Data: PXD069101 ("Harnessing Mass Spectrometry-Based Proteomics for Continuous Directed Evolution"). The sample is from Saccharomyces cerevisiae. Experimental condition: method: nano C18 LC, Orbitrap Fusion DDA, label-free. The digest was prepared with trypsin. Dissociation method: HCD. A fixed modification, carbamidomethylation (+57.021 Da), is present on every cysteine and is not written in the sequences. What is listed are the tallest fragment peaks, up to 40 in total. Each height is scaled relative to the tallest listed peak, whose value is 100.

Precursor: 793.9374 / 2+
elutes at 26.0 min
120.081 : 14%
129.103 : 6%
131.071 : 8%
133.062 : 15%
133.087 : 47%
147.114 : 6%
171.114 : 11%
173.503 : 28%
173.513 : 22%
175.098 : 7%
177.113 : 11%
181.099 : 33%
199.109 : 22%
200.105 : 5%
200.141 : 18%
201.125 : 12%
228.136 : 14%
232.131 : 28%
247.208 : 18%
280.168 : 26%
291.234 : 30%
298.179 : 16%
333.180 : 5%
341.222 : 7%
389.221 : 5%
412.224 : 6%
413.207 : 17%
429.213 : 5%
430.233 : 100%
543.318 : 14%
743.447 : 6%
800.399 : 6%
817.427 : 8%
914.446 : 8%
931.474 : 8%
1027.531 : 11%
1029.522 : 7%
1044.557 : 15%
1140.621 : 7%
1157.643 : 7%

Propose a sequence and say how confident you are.
FLQNSNLGGIIPTVN
P(correct): 0.99

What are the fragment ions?
imm(F): 120.081
y1+: 133.062
int LG: 171.114
int PT-H2O: 181.099
int PT: 199.109
int NL-CO: 200.141
int TV: 201.125
int NL: 228.136
y2+: 232.131
int PTV-H2O: 280.168
int PTV: 298.179
y3+: 333.180
int LGGI: 341.222
b3+: 389.221
y4-H2O+: 412.224
y4-NH3+: 413.207
int NSNL: 429.213
y4+: 430.233
y5+: 543.318
b7-NH3+: 800.399
b7+: 817.427
b9-NH3+: 914.446
b9+: 931.474
b10-NH3+: 1027.531
b10+: 1044.557
b11-NH3+: 1140.621
b11+: 1157.643

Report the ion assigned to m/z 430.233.
At m/z 430.233: y4+, corresponding to the last 4 residues (PTVN), charge 1+.

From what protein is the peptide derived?
Transposon Ty1-DR6 Gag polyprotein (TY1A-DR6, P0CX70), residues 191 to 205 (not unique: other genes encoding it, 45).

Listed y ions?
y1, y2, y3, y4 and y5.

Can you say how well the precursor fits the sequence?
Calculated m/z 793.9305 implies an error of +8.7 ppm.